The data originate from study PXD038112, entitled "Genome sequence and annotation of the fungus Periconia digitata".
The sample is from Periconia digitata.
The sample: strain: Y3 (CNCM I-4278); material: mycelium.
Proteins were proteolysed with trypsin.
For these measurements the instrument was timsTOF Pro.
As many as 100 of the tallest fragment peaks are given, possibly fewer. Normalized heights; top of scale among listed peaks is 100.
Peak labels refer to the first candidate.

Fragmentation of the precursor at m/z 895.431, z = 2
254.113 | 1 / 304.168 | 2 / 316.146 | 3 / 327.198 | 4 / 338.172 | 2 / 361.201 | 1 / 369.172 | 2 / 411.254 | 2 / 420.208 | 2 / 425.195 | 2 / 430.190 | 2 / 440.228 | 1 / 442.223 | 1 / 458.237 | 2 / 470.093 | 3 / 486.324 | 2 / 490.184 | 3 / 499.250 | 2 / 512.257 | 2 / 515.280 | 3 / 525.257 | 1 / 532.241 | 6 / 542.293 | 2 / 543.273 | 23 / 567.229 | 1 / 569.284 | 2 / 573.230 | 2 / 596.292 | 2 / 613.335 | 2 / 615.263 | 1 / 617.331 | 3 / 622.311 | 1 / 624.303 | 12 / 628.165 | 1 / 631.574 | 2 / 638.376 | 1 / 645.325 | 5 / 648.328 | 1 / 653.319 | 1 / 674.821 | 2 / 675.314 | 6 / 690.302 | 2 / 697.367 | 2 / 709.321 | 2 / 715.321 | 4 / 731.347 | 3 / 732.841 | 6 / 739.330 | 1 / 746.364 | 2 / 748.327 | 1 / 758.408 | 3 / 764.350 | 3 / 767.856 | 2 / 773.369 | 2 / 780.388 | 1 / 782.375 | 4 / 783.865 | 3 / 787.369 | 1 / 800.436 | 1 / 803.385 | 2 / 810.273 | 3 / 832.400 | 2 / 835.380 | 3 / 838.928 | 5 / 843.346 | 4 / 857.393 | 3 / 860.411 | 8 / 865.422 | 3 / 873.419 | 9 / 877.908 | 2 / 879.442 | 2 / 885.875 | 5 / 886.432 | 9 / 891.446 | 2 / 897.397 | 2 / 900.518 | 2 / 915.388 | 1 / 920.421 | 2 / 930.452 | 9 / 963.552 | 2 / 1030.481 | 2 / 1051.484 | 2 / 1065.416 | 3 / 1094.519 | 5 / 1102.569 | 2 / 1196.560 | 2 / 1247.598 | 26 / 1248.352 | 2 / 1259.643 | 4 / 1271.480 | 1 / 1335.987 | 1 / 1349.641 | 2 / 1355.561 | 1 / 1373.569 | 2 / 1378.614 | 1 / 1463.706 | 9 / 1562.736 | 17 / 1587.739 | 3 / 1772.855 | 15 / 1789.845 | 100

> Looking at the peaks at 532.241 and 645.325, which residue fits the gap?
Peak-to-peak difference 113.084; matches leucine or isoleucine (L/I), residue mass 113.084.

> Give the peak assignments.
532.241,y4
645.325,y5 +I
758.408,y6 +L
873.419,y7 +D
930.452,y8 +G
1247.598,y11 +PGY
624.303,y11 2+
674.821,y12 2+ +T
1562.736,y14 +VD
327.198,b3 +NIV
442.223,b4 +D
543.273,b5 +T
860.411,b8 +PGY
773.369,y14-NH3 2+
425.195,b4-NH3
525.257,b5-H2O
622.311,b6-H2O
515.280,a5
886.432,prec-H2O 2+
1789.845,prec
316.146,int VDT

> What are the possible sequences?
NIVDTPGYGDLINNER
Conf.: very high, 99%

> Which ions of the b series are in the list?
b3, b4, b5 and b8.